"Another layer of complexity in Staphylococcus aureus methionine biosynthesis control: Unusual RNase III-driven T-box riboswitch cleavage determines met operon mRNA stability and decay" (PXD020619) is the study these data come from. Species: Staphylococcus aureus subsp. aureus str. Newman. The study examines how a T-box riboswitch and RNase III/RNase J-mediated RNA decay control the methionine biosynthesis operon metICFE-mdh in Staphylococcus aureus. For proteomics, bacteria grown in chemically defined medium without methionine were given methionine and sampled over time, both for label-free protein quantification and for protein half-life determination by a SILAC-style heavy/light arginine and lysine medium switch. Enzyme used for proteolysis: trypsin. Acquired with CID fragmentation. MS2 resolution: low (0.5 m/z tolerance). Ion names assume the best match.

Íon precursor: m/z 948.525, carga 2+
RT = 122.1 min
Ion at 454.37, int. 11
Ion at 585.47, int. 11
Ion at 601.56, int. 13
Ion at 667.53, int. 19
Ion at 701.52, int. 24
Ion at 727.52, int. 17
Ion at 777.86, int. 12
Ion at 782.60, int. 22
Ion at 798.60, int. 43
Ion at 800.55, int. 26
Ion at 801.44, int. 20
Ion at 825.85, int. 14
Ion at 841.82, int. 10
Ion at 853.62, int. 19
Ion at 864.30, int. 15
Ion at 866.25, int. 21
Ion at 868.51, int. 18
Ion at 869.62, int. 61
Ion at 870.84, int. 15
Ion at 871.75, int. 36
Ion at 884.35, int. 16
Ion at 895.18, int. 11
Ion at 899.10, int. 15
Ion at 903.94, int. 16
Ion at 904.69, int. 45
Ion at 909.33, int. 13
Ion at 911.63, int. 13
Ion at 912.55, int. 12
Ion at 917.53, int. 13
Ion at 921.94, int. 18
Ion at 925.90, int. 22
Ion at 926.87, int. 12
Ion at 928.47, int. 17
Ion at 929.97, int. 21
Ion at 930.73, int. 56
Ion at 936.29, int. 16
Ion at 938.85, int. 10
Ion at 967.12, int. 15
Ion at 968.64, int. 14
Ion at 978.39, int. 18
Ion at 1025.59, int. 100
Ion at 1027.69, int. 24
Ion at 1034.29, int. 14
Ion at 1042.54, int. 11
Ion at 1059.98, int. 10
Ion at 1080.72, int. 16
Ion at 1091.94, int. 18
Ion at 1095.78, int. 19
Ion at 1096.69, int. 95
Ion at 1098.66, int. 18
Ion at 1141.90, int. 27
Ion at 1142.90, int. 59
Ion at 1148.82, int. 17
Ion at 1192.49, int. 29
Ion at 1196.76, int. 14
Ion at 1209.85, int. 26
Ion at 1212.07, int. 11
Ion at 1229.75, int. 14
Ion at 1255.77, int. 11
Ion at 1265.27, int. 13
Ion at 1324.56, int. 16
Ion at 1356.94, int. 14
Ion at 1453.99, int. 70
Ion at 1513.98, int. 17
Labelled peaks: 667.53 = y6; 798.60 = y7; 869.62 = y8; 968.64 = y9; 1025.59 = y10; 1096.69 = y11; 1209.85 = y12; 1356.94 = y13; 1453.99 = y14; 727.52 = y14^2+; 899.10 = y17^2+; 800.55 = b7; 871.75 = b8; 1027.69 = b10; 1098.66 = b11; 1229.75 = b12; 1513.98 = b15; 782.60 = b7-H2O; 853.62 = b8-H2O; 1080.72 = b11-H2O
Leading candidate: VIETPFIAGVAMNGIEVK[Label:13C(6)15N(2)] (99%)
Formula: C80[13C]6H142N18[15N]2O25S; Monoisotopic mass: 1895.0318 Da; Explained intensity: 46%; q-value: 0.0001; Source protein: Flotillin-like protein FloA (floA, A6QHB6); Residues: 130-147; Neutral mass: 1895.035 Da; Residues the ladder does not order: I2-T4, N13-I15, E16-K18